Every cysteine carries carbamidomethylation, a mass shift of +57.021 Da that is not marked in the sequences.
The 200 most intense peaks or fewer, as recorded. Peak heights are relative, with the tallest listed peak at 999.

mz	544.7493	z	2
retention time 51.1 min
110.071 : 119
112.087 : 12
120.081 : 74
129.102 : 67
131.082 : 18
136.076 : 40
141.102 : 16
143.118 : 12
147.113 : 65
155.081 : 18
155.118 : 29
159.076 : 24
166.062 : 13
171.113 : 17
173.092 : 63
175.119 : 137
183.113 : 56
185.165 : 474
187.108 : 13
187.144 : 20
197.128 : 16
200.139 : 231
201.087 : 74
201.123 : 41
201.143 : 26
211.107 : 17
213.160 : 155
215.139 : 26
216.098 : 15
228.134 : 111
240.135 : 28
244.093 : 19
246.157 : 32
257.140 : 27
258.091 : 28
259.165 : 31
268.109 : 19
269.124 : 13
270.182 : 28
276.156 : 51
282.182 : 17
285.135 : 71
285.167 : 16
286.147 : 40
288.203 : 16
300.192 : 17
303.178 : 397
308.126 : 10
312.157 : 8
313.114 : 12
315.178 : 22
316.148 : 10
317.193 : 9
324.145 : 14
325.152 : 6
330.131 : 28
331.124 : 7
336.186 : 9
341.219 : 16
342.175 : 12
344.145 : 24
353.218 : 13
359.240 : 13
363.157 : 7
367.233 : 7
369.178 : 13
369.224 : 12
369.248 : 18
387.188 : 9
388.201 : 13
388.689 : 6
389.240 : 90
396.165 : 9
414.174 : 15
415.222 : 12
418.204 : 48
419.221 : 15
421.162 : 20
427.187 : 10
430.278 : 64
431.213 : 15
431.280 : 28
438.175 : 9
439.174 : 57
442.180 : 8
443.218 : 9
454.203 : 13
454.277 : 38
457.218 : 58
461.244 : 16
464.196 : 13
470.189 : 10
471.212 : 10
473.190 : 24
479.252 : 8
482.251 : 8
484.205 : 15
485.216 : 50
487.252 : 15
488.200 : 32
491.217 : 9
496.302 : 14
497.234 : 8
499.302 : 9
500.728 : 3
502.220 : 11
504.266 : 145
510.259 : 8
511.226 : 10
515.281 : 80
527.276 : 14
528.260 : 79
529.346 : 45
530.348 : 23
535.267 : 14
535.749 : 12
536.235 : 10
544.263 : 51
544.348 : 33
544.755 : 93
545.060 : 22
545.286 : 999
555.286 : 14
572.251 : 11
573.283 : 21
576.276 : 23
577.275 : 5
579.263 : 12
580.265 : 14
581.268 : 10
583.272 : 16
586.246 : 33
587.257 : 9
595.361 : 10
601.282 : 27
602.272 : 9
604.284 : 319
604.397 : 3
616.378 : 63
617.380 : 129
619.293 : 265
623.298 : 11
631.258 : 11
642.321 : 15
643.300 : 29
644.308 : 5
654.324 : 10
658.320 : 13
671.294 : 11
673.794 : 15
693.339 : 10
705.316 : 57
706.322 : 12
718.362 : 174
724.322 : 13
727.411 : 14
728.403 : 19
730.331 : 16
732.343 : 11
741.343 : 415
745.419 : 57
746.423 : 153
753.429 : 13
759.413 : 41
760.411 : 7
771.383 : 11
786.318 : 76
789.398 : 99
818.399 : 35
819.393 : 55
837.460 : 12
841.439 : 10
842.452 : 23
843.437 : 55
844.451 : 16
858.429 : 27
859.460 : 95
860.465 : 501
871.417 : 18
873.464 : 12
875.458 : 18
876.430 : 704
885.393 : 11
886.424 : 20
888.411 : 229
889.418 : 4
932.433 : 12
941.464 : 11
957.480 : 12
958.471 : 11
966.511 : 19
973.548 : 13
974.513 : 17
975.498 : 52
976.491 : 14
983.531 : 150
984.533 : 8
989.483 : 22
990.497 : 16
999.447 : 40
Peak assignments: 175.119 -> y1 +R; 303.178 -> y2 +Q; 418.204 -> y3 +D; 604.284 -> y4 +W; 741.343 -> y5 +H; 888.411 -> y6 +F; 201.087 -> b2 +AE; 485.216 -> b4 +FH; 671.294 -> b5 +W; 786.318 -> b6 +D; 285.167 -> y2-H2O; 587.257 -> y4-NH3; 724.322 -> y5-NH3; 999.447 -> y7-H2O; 173.092 -> a2; 457.218 -> a4; 643.300 -> a5; 535.749 -> parent-H2O++; 536.235 -> parent-NH3++; 439.174 -> int HWD; 471.212 -> int FHW; 110.071 -> imm(H); 112.087 -> imm(R-NH3); 120.081 -> imm(F); 644.308 -> a5 13C; 889.418 -> y6 13C
Peptide call: AEFHWDQR
P(correct): 0.99
Other contenders: -
PTMs: none
Chemical formula: C49H65N15O14
Monoisotopic mass: 1087.4835 Da
Precursor error: +0.5 ppm
Explained intensity: 23%
Neutral mass: 1087.484 Da
Order not shown by the fragments: A1-E2

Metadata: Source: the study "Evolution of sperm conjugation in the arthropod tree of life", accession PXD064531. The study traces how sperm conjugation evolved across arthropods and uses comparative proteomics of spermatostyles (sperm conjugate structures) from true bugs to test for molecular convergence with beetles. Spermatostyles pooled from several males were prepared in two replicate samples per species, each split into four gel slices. Sample details: organism: Cuerna striata; material: spermatostyles (pooled from several males); extract: SDS-PAGE gel slice, in-gel tryptic digest; fraction: gel slice 2. Proteins were proteolysed with trypsin. The instrument in this experiment was Orbitrap Fusion Lumos.